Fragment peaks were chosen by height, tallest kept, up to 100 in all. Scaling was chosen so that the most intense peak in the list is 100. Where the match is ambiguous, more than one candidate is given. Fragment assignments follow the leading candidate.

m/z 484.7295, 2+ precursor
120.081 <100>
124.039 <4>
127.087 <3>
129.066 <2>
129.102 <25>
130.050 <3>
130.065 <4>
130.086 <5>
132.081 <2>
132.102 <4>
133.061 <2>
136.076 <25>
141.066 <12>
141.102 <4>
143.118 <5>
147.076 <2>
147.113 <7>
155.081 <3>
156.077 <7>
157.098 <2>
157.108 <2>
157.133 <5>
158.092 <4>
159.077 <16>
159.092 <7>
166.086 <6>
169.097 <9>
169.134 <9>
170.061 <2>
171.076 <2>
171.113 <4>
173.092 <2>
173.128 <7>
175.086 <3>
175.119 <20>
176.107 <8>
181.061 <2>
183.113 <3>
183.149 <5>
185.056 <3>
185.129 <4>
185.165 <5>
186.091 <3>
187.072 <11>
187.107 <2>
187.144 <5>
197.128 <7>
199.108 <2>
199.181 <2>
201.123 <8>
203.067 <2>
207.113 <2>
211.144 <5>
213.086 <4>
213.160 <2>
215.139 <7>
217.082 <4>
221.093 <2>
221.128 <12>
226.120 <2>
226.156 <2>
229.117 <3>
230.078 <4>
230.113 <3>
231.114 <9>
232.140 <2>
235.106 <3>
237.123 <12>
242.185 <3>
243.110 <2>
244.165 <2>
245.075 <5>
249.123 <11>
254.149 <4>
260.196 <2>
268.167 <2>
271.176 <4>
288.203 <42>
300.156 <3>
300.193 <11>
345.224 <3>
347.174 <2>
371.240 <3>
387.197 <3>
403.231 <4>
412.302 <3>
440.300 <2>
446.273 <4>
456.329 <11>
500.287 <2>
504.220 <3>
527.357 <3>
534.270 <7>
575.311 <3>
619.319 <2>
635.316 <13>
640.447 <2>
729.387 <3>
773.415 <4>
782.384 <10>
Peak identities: 120.081 (immonium F); 288.203 (y2); 175.119 (y1); 159.077 (a2); 635.316 (y5); 187.072 (b2); 782.384 (y6); 534.270 (y4); 158.092 (y1-17); 403.231 (y3); 271.176 (y2-17); 157.108 (y1-18)
Peptide candidates:
1) GEFTMDLR	99%
Modifications: none | Molecular formula: C41H65N11O14S | Share of listed intensity explained: 36% | Cleavages seen: 6 of 7 | Protein's organism: Mus musculus | Order not fixed by the main ion series: G1-E2

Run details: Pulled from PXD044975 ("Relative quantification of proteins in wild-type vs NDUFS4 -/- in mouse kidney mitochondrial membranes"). The sample originates from Mus musculus. Conditions of this sample: material: kidney mitochondrial membranes; genotype: Ndufs4 knockout (-/-); health: Leigh syndrome model; time: age 4-5 weeks. Proteins were proteolysed with trypsin. Recorded with HCD fragmentation (instrument: Q Exactive HF).